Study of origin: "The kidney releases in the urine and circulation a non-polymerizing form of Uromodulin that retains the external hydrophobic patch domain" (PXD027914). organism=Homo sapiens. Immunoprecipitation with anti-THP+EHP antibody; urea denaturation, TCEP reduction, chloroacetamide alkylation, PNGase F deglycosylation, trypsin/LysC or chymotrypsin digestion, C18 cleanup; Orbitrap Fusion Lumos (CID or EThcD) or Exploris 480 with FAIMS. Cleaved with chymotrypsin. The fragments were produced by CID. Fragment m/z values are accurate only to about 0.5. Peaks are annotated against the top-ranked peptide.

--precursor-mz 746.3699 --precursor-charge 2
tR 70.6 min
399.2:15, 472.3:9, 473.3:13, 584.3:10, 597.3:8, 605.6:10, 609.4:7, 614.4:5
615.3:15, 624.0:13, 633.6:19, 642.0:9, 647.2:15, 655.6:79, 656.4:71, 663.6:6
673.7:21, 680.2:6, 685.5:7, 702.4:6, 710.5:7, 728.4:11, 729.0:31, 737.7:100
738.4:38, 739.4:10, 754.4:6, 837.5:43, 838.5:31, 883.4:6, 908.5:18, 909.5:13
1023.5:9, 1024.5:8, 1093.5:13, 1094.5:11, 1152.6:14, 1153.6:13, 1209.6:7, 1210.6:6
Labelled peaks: 399.2 -> b3, 584.3 -> y5, 605.6 -> b11^2, 609.4 -> b5, 710.5 -> a6, 737.7 -> p-18^2, 738.4 -> b6, 739.4 -> b6+i, 754.4 -> y7, 837.5 -> b7, 883.4 -> y8, 908.5 -> b8, 909.5 -> b8+i, 1023.5 -> b9, 1093.5 -> y10, 1094.5 -> y10+i, 1152.6 -> b10, 1153.6 -> b10+i, 1209.6 -> b11, 1210.6 -> b11+i
Call: RIEPLEVADEGTY
Conf.: 0.99
Molecular formula: C65H102N16O24; Cleavages seen: 8 of 12; Protein: Matrix remodeling-associated protein 8 (MXRA8, Q9BRK3); Residues: 258-270; Observed mass: 1490.725 Da